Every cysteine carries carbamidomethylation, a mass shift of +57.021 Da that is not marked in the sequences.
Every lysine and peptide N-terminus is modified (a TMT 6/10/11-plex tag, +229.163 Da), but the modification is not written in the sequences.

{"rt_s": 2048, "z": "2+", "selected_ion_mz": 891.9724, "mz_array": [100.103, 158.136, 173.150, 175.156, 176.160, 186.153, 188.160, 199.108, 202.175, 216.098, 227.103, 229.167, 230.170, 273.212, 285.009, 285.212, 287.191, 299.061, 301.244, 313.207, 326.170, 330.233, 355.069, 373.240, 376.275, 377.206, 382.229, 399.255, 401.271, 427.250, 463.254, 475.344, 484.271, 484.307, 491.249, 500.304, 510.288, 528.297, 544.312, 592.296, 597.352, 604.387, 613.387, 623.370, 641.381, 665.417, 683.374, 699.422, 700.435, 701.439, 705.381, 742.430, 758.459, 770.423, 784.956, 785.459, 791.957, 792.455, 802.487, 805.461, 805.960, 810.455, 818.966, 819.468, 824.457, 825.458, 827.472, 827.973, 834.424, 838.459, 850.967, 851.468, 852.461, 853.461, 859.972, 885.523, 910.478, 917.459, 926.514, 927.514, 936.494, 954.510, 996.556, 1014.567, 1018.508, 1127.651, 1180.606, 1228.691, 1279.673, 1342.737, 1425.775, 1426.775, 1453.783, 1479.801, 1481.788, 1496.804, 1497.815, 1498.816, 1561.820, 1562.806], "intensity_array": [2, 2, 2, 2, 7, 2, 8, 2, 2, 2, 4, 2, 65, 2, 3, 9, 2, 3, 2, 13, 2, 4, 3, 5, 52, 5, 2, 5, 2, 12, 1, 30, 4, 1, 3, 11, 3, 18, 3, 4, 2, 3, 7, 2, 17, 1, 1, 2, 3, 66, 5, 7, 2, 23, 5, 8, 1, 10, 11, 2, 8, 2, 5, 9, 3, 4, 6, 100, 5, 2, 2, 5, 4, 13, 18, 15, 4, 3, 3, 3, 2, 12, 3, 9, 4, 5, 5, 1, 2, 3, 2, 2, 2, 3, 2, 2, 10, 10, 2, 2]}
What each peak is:
y1	376.275
y2	475.344
y3	604.387
y4	701.439
y5	802.487
b1	377.206
b2	491.249
b3	592.296
b4	705.381
b5	834.424
y5-NH3	785.459
y6-CH4SO	885.523
y7-CH4SO	1014.567
y8-CH4SO	1127.651
y9-CH4SO	1228.691
y10-CH4SO	1342.737
b2-CH4SO	427.250
b3-CH4SO	528.297
b4-CH4SO	641.381
b5-CH4SO	770.423
b6-CH4SO	917.459
b7-CH4SO	1018.508
a2	463.254
p-CH4SO 2+	859.972
internal PEV	326.170
whole tag	230.170
Interpretation: M(+15.99)NTLEM(+15.99)TPEVK
Probability correct: 99%
Mods: oxidation on M1 and oxidation on M6 | Molecular formula: C70[13C]8H133N15[15N]2O25S2 | Error: -0.4 ppm | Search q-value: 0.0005 | Protein match: Heme oxygenase 1 (Hmox1, P14901) | Location: 186-196 | Measured neutral mass: 1781.930 Da | Stretches of unproven order: none

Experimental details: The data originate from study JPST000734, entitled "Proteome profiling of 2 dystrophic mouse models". The sample was taken from Mus musculus. Sample conditions: strain: C57BL/6 background; material: tibialis anterior muscle; health: mixed: healthy and Duchenne muscular dystrophy models; multiplexed genotypes: wild type, mdx, mdx52 (3 mice each); fraction: IEF fraction 52. The proteins were cleaved with trypsin. Precursors were fragmented using HCD; instrument: Q Exactive.